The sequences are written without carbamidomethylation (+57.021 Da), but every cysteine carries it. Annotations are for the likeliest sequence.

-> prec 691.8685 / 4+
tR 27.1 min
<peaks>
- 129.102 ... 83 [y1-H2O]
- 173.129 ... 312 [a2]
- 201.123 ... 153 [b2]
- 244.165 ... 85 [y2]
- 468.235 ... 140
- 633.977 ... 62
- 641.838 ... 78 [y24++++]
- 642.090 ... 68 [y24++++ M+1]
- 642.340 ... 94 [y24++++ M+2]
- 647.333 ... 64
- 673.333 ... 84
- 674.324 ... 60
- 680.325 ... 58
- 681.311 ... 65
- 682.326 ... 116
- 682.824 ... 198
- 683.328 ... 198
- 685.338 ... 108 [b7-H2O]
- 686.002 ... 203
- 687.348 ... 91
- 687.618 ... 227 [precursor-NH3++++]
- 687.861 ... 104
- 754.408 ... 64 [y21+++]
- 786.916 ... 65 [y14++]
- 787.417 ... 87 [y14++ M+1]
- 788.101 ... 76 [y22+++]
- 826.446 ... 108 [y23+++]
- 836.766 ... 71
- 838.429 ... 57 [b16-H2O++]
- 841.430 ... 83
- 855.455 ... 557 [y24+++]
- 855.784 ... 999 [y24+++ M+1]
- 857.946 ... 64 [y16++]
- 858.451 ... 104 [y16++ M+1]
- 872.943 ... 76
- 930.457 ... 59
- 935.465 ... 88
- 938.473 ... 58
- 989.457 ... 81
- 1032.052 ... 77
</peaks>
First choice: SLSDTAKPHIAAPFKEEEKSPVSAPK
Match confidence: high, 90%
Modified residues: none; Calculated monoisotopic mass: 2763.4443 Da; Error: +0.2 ppm; Bond coverage: 7 of 25; Order not shown by the fragments: S1-L2, A6-I10, P13-A24, P25-K26

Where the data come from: Conditions of this sample: run type: standard. Frag. method: HCD. Origin: chemical peptide synthesis.